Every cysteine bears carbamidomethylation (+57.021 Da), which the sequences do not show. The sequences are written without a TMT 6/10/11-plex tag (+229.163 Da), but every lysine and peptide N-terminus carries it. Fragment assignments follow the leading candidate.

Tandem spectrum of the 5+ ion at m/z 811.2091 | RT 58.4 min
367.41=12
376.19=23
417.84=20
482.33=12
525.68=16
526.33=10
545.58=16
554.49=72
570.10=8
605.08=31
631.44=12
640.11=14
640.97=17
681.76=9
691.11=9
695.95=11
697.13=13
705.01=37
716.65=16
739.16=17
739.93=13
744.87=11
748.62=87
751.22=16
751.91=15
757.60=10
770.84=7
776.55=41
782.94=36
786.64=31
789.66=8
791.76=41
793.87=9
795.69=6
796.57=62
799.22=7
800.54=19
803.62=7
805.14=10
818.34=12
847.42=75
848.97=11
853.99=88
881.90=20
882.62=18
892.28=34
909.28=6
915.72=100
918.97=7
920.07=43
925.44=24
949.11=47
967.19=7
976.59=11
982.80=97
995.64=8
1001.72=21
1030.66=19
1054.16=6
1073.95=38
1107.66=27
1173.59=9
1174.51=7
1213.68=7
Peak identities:
376.19 → y1 +K
367.41 → y2^2 +K
417.84 → y3^2 +T
482.33 → y4^2 +E
1107.66 → y6 +GS
554.49 → y6^2
605.08 → y7^2 +T
705.01 → y9^2 +EA
748.62 → y10^2 +S
805.14 → y11^2 +I
892.28 → y13^2 +SS
1173.59 → y18^2
782.94 → y18^3
681.76 → b9^2
818.34 → b11^2 +SW
853.99 → b12^2 +A
967.19 → b14^2 +PE
1054.16 → b16^2 +SS
757.60 → b17^3 +Y
786.64 → b18^3 +S
949.11 → b23^3
1030.66 → b26^3 +TGS
1213.68 → b19-H2O^2
1001.72 → b15-H2O^2 or b25^3
ID: EHEHVVECISWAPESSYSSISEATGSETKK (prob. 99%)
Modifications: only the fixed ones
Molecular formula: C167[13C]12H278N41[15N]3O60S
Calculated mass: 4051.0089 Da
Error: +0.0 ppm
Share of listed intensity explained: 43%
Cleavages seen: 16 of 29
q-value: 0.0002
Species: Mus musculus
Neutral mass: 4051.009 Da

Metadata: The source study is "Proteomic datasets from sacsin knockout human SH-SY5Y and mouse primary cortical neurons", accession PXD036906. This sample is of Mus musculus origin. Digested with trypsin. Fragmentation used: CID. Low-resolution MS/MS; allow 0.5 m/z on fragment masses.